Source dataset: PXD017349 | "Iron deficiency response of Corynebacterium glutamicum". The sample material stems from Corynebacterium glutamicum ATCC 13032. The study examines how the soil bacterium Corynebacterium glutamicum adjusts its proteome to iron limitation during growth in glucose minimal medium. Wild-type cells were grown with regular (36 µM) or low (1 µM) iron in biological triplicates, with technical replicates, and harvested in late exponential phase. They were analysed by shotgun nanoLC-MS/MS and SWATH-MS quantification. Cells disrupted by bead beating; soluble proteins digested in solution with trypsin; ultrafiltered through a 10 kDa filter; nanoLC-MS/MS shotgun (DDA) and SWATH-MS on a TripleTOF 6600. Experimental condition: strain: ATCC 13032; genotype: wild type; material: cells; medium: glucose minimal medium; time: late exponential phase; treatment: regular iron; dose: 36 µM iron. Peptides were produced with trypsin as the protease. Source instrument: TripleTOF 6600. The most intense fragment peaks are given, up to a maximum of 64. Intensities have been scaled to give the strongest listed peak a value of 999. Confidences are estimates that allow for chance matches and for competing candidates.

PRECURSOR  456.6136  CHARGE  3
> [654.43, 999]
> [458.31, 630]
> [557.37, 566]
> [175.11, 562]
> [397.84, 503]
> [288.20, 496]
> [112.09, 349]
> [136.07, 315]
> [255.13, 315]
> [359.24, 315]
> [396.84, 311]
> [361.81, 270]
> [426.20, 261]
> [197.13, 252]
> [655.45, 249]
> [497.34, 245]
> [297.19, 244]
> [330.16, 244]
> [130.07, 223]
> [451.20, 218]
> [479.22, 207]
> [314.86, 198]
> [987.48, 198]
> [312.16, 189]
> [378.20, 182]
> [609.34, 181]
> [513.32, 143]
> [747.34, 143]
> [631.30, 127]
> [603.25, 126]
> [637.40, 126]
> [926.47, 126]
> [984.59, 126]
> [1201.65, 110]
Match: LASISELPVVALR 90%
Modified residues: none; Formula: C62H110N16O18; Calculated mass: 1366.8184 Da; Precursor error: +0.4 ppm; Explained intensity: 38%; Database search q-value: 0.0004; Source protein: Molybdopterin molybdenumtransferase (Cgl1196, Q8NR61); Residues: 326-338; Organism: Corynebacterium glutamicum; Observed mass: 1366.819 Da
Explained peaks: 288.20 -> y2, 359.24 -> y3, 458.31 -> y4, 557.37 -> y5, 654.43 -> y6, 637.40 -> y6-NH3, 330.16 -> internal ISE, 112.09 -> R-NH3 immonium